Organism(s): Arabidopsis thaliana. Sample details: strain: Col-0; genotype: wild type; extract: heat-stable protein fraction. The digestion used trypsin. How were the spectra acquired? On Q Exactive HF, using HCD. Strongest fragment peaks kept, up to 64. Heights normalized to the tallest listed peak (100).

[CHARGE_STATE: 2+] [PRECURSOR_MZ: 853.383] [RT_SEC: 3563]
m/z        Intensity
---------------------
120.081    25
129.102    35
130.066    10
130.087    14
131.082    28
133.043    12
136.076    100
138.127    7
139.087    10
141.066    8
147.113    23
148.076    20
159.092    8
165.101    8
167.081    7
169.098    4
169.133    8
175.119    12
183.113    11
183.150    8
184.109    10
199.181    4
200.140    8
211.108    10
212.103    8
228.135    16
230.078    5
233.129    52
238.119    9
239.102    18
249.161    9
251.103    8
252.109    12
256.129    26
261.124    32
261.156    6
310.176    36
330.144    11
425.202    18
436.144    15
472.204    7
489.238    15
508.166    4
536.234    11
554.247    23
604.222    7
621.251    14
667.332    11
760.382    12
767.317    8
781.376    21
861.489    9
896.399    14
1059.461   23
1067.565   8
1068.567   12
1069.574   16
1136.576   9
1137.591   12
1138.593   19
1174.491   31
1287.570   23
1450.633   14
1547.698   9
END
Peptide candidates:
  (cam)-TPYLDYDNLEDYK (fair, 80%)
  anything else (speculative, 20%)
Marked peaks: 129.102 = y1-H2O; 130.087 = y1-NH3; 131.082 = a1; 136.076 = Y immonium; 147.113 = y1; 228.135 = a2; 230.078 = internal DN; 233.129 = internal PY-CO; 238.119 = b2-H2O; 256.129 = b2; 261.124 = internal PY; 310.176 = y2; 425.202 = y3; 472.204 = internal DNLE; 489.238 = internal PYLD; 508.166 = internal DYDN; 536.234 = y4-H2O; 554.247 = y4; 667.332 = y5; 781.376 = y6; 896.399 = y7; 1059.461 = y8; 1174.491 = y9; 1287.570 = y10; 1450.633 = y11; 1547.698 = y12